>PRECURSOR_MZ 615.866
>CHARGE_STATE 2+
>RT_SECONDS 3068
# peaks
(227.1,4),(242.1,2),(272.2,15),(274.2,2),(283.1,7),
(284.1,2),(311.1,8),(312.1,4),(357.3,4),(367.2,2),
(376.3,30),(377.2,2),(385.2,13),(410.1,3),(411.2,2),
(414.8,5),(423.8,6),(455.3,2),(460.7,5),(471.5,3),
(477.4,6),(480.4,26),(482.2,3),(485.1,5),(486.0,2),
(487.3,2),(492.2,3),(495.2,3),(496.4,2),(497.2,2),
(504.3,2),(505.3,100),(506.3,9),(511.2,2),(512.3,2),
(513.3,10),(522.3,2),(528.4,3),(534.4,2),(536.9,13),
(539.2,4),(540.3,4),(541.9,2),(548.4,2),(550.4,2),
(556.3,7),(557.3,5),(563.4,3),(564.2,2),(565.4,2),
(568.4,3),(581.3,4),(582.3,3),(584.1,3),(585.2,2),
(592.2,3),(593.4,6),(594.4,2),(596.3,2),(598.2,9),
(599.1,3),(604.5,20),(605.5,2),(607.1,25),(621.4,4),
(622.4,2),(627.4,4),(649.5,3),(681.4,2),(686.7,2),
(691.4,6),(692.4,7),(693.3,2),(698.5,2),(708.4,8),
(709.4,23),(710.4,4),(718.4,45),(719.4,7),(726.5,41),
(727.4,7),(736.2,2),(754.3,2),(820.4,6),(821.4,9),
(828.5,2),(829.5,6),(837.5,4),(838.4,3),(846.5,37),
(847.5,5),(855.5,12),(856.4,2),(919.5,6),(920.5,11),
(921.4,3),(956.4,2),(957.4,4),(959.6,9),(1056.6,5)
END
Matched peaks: 376.3: y1 +K[TMT6plex], 505.3: y2 +E, 604.5: y3 +V, 718.4: y4 +N, 846.5: y5 +Q, 959.6: y6 +I, 480.4: y6²⁺, 536.9: y7²⁺ +I, 272.2: b3 +SAI, 385.2: b4 +I, 513.3: b5 +Q, 627.4: b6 +N, 726.5: b7 +V, 855.5: b8 +E, 487.3: y2-H2O, 828.5: y5-H2O, 829.5: y5-NH3, 367.2: b4-H2O, 495.2: b5-H2O, 708.4: b7-H2O, 709.4: b7-NH3, 837.5: b8-H2O, 607.1: precursor-H2O²⁺, 377.2: y1 13C, 506.3: y2 13C, 605.5: y3 13C, 710.4: b7-NH3 13C, 719.4: y4 13C, 727.4: b7 13C, 847.5: y5 13C, 856.4: b8 13C
Peptide candidates:
1) SAIIQNVEK[TMT6plex] (prob. 99%)
Formula: C51[13C]4H96N13[15N]O17
Theoretical neutral mass: 1229.7182 Da
Backbone bonds with an ion: 7 of 8

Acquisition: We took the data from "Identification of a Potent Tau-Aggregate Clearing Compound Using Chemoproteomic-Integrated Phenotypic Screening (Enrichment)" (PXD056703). Sample: Homo sapiens. Experimental condition: strain: SH-SY5Y; material: cell lysate; extract: streptavidin enrichment of probe-labelled proteins. Digestion protease: trypsin. Run on Orbitrap Fusion Lumos, fragmented with CID. Fragment masses are of low resolution, good to about 0.5 m/z.